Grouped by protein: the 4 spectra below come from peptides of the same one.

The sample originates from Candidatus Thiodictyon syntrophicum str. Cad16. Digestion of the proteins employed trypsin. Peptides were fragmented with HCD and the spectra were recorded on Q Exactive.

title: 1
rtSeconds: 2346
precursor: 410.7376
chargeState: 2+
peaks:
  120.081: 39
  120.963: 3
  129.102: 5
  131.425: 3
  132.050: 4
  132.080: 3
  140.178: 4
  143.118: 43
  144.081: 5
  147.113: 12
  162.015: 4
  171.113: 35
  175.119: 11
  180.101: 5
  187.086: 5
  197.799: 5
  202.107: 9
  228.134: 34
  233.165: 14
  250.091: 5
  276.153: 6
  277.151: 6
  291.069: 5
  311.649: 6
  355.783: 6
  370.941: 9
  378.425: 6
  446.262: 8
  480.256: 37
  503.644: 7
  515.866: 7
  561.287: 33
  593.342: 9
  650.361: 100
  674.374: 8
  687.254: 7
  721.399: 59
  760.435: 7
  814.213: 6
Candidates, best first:
* VAGLFSAR | 99%
Marked peaks:
immonium F 120.081
a2 143.118
b2 171.113
y1 175.119
b3 228.134
y4 480.256
y5 593.342
y6 650.361
y7 721.399

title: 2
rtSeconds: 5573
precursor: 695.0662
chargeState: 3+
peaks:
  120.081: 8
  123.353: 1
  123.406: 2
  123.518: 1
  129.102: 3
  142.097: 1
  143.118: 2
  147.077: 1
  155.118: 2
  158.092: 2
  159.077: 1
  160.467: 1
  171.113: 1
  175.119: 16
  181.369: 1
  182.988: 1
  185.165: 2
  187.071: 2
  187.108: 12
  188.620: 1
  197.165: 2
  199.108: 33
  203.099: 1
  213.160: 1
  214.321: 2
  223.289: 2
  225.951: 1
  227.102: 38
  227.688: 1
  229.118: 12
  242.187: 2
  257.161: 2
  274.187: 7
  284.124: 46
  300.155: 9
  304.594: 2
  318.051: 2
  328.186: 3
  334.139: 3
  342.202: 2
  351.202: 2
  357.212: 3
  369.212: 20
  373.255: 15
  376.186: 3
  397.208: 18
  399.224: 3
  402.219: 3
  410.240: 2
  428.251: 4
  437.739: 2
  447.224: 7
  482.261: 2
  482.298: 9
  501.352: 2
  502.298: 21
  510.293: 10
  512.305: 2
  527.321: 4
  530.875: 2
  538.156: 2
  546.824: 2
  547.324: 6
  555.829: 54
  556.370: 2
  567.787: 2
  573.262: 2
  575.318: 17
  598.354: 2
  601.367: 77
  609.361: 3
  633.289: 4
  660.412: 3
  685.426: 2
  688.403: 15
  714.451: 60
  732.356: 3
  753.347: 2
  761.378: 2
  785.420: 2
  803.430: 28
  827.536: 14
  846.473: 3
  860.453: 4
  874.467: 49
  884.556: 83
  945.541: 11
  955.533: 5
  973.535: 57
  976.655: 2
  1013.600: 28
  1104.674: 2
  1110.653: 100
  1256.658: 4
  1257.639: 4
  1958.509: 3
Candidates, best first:
* KLDAFIDAVPEGLIVEVVR | 99%
Marked peaks:
immonium F 120.081
internal AV-CO 143.118
y1-NH3 158.092
internal DA-CO 159.077
internal AV 171.113
y1 175.119
internal IV-CO 185.165
internal DA 187.071
internal PE-CO 199.108
internal IV 213.160
internal PE 227.102
internal LD 229.118
b2 242.187
y2-NH3 257.161
y2 274.187
internal PEG 284.124
internal LDA 300.155
internal VEV 328.186
internal DAF 334.139
internal IVE 342.202
b3 357.212
y3 373.255
internal FID 376.186
internal AVPE 397.208
internal IDAV 399.224
b7^2 402.219
b4-H2O 410.240
b4 428.251
b8^2 437.739
internal LDAF 447.224
y4 502.298
internal PEGLI 510.293
y10-H2O^2 546.824
a5 547.324
y10^2 555.829
b5 575.318
y5 601.367
internal PEGLIV 609.361
a6 660.412
b6 688.403
y6 714.451
b7-H2O 785.420
b7 803.430
y7 827.536
a8 846.473
b8 874.467
y8 884.556
a9 945.541
b9-H2O 955.533
b9 973.535
y9 1013.600
y10 1110.653
b12 1256.658

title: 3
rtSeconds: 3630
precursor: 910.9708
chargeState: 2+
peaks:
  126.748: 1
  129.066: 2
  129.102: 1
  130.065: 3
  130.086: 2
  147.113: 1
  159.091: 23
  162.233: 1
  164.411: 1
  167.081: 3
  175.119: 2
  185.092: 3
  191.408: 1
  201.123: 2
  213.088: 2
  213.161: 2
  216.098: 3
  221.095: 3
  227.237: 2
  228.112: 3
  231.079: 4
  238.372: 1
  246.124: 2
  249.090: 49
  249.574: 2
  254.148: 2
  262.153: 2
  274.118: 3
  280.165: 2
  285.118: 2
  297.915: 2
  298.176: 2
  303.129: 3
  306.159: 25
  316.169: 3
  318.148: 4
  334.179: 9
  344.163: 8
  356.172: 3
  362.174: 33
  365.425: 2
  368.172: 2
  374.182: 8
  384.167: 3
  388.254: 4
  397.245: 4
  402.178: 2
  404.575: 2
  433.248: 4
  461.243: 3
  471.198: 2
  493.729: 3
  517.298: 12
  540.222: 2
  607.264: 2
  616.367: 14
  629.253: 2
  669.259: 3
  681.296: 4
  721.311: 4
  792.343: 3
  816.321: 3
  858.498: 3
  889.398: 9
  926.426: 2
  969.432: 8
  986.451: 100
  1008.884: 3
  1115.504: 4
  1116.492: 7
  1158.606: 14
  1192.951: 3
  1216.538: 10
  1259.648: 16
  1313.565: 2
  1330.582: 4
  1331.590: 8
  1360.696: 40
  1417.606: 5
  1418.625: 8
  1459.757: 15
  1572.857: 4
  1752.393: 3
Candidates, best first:
* M[Oxidation]TLVTTGNEEIVEQIK | 99%
Marked peaks:
y1-H2O 129.102
y1-NH3 130.086
y1 147.113
b2-CH4SO 185.092
internal VT 201.123
internal LV 213.161
a2 221.095
b2-H2O 231.079
b2 249.090
b3-CH4SO 298.176
a3 334.179
b3-H2O 344.163
b3 362.174
y3 388.254
b4-CH4SO 397.245
a4 433.248
b4 461.243
y4 517.298
y5 616.367
y7 858.498
y10 1158.606
y11 1259.648
y12 1360.696
y13 1459.757
y14 1572.857
Probable second peptide in the scan: AGSWSNTEPPANWDMR, 2+, precursor 909.90. Ions: b2 129.066, y1 175.119, b3 216.098, y2 306.159, b4 402.178, y4 607.264, y5 721.311, y6 792.343, y7 889.398, y8 986.451, y10 1216.538, y11 1330.582

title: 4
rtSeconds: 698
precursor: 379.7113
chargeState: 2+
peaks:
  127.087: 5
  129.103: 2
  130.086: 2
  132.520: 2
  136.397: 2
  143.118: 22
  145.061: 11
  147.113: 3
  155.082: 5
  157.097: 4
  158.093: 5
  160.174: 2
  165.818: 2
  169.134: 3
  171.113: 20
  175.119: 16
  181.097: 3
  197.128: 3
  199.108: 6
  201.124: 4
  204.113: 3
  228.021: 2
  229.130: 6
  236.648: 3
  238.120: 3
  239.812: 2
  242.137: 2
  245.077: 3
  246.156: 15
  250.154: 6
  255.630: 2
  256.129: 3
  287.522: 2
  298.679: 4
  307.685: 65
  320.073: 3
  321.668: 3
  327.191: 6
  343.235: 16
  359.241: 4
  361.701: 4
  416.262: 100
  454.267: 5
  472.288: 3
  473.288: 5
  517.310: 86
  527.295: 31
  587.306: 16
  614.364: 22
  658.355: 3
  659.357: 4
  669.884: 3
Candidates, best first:
* SGPTGIAR | 99%
Marked peaks:
internal GP-CO 127.087
internal GI-CO 143.118
b2 145.061
internal GP 155.082
y1-NH3 158.093
internal GI 171.113
y1 175.119
internal PT-H2O 181.097
internal PT 199.108
y2-NH3 229.130
internal GPT-H2O 238.120
y2 246.156
y5-H2O^2 250.154
internal GPT 256.129
y6-H2O^2 298.679
y6^2 307.685
y7-H2O^2 327.191
y3 359.241
y4 416.262
y5 517.310
y6 614.364

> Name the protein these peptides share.
Acetolactate synthase small subunit (THSYN_25720, A0A2K8UER2).

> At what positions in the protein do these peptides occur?
VAGLFSAR (19-26), MTLVTTGNEEIVEQIK (46-61), KLDAFIDAVPEGLIVEVVR (130-148), SGPTGIAR (149-156).

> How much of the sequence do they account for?
51 of 163 residues (31%).